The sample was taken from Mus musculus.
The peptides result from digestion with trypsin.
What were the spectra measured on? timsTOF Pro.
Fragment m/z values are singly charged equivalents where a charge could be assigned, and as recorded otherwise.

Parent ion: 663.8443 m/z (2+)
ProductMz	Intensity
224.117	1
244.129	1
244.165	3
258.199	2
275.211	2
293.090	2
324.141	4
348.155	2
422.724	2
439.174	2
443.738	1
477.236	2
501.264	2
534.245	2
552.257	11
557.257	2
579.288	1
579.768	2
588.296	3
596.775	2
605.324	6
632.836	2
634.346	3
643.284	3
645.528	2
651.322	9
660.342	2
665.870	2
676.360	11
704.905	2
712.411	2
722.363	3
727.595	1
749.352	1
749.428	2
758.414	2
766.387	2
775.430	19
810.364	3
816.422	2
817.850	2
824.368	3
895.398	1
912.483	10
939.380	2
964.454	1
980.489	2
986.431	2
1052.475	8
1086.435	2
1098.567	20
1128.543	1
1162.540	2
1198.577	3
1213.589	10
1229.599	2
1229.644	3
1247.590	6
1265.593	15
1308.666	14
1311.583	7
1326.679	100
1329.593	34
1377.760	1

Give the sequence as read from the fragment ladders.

The precursor at m/z 663.8443, charge 2+, has a neutral mass of 1325.674 Da.

Reading from the C-terminal end, the y series starts at water plus a proton (19.018):
y2 275.211: +256.193 = possibly K + K
y? 605.324: +330.113 = an unread stretch
y? 676.360: +71.036 = A
y? 775.430: +99.070 = V
y? 912.483: +137.053 = H
y? 1098.567: +186.084 = W
y? 1213.589: +115.022 = D
Subtracting the last y ion from MH+: 113.09 = L/I

The b-ion series, read from the N-terminus, with a start of 1.007 (one proton):
b? 552.257: +551.250 = an unread stretch
b? 651.322: +99.065 = V
b? 722.363: +71.041 = A
b? 1052.475: +330.112 = an unread stretch
MH+ less water exceeds the last b ion by 256.20, corresponding to possibly K + K

Putting the steps together: LDWHVA<330.112><256.193>. This is not a full sequence. Mass does not tell L from I, so L stands for either.

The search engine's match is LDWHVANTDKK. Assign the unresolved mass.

330.112 = NTD (calculated 330.118)
256.193 = KK (calculated 256.190)
The peptide's calculated mass is 1325.673 Da.

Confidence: very strong
Fragment matches: 275.211 -> y2; 439.174 -> internal DWH; 534.245 -> b4-H2O; 552.257 -> b4; 588.296 -> y5-NH3; 605.324 -> y5; 651.322 -> b5; 676.360 -> y6; 722.363 -> b6; 758.414 -> y7-NH3; 775.430 -> y7; 912.483 -> y8; 1052.475 -> b9; 1098.567 -> y9; 1213.589 -> y10; 1326.679 -> precursor